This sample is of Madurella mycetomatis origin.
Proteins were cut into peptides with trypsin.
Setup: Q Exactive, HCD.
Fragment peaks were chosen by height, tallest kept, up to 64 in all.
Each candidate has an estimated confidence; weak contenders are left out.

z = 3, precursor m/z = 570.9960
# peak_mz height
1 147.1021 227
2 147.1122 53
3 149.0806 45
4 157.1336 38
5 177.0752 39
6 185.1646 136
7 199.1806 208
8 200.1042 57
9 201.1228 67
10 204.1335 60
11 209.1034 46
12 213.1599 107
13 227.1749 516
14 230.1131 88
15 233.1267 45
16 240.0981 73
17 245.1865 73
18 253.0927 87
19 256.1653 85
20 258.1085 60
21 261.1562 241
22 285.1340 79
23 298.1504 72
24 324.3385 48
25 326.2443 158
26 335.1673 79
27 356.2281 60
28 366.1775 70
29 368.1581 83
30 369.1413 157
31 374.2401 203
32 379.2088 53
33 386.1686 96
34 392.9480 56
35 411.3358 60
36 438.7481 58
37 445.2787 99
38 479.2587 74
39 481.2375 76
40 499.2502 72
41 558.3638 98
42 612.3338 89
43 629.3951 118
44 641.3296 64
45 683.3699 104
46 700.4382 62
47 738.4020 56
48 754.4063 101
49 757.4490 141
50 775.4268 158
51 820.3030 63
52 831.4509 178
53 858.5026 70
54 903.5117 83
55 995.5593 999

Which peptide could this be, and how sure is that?
QEQIIAAVTGAALAIGGK
Certainty: almost certain

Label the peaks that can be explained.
[(147.1122, "y1"), (204.1335, "y2"), (261.1562, "y3"), (374.2401, "y4"), (445.2787, "y5"), (558.3638, "y6"), (629.3951, "y7"), (700.4382, "y8"), (757.4490, "y9"), (858.5026, "y10"), (258.1085, "b2"), (386.1686, "b3"), (499.2502, "b4"), (612.3338, "b5"), (683.3699, "b6"), (754.4063, "b7"), (356.2281, "y4-H2O"), (240.0981, "b2-H2O"), (368.1581, "b3-H2O"), (369.1413, "b3-NH3"), (481.2375, "b4-H2O"), (230.1131, "a2"), (200.1042, "int. GAA"), (256.1653, "int. IAA")]

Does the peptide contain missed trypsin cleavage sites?
No missed sites.

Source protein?
Uncharacterized protein (MMYC01_204355, A0A175W5T7), residues 134 to 151.